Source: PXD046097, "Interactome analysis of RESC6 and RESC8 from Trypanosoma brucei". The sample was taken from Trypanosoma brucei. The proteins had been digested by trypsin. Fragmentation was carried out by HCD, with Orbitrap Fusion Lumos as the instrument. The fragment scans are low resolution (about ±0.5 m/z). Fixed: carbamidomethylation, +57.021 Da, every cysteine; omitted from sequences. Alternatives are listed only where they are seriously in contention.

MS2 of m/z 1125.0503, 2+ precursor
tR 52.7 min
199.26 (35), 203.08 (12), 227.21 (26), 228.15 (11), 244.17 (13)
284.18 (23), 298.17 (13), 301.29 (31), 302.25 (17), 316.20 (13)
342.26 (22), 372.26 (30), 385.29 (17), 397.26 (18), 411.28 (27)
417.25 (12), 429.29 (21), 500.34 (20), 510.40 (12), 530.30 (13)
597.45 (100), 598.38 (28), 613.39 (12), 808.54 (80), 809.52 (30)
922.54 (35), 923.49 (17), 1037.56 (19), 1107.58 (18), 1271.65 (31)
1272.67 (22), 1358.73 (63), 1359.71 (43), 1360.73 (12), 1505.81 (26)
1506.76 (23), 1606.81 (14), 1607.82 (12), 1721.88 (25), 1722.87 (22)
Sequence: IIDSVDTFSFSDNPNPQAGPK
How sure: 0.99
Mods: none
Calculated mass: 2248.0648 Da
Precursor mass error: +9.4 ppm
Intensity explained: 85%
Cleavages seen: 16 of 20
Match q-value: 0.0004
Source protein: Dynein heavy chain, putative (Tb11.02.0760, Q386I6)
Observed mass: 2248.086 Da
Order not shown by the fragments: F10-S11, P14-N15, P20-K21
What each peak is: 244.17 y2, 301.29 y3, 372.26 y4, 500.34 y5, 597.45 y6, 808.54 y8, 922.54 y9, 1037.56 y10, 1271.65 y12, 1358.73 y13, 1505.81 y14, 1606.81 y15, 1721.88 y16, 227.21 b2, 342.26 b3, 429.29 b4, 284.18 y3-NH3, 411.28 b4-H2O, 199.26 a2, 510.40 b5-H2O or y10-H2O 2+, 1107.58 b10-H2O or y11-NH3, 598.38 y6 13C, 809.52 y8 13C, 923.49 y9 13C, 1272.67 y12 13C, 1359.71 y13 13C, 1506.76 y14 13C, 1607.82 y15 13C, 1722.87 y16 13C